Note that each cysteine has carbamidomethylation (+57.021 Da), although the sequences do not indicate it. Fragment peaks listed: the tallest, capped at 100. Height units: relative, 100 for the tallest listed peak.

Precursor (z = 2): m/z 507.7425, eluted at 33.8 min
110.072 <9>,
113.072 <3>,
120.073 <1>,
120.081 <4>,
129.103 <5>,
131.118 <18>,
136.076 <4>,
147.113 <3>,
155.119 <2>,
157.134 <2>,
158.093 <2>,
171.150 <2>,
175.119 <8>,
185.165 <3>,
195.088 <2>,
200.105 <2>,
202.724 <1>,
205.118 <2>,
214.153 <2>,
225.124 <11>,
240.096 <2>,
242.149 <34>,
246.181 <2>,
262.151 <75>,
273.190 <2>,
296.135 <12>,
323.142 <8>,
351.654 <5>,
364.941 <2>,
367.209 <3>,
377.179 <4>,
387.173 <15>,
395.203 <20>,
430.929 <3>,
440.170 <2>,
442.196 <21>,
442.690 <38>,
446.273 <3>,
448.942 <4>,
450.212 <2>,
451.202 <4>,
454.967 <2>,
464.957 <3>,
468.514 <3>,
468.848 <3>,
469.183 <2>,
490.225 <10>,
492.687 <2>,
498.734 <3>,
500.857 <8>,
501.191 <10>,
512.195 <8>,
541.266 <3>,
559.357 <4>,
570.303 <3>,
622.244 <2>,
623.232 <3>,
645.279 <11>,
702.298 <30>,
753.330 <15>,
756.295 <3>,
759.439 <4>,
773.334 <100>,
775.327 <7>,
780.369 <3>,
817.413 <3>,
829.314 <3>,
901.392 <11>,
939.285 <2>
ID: IQAGHMDSR
Chance of being right: 0.99
Next best: none close
Modifications: none; Molecular formula: C40H67N15O14S; Precursor mass error: -0.8 ppm; Cleavages seen: 7 of 8; Organism: Homo sapiens
Identified fragments:
* 110.072 = imm(H)
* 158.093 = y1-NH3
* 175.119 = y1
* 195.088 = int. GH
* 200.105 = int. QA
* 214.153 = a2
* 225.124 = b2-NH3
* 242.149 = b2
* 262.151 = y2
* 323.142 = y5²⁺
* 351.654 = y6²⁺
* 377.179 = y3
* 387.173 = y7²⁺
* 442.196 = y8-H2O²⁺
* 442.690 = y8-NH3²⁺
* 451.202 = y8²⁺
* 498.734 = p-H2O²⁺
* 645.279 = y5
* 702.298 = y6
* 753.330 = b7
* 773.334 = y7
* 901.392 = y8

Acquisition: This sample is of Homo sapiens origin. The peptide ions were fragmented by HCD.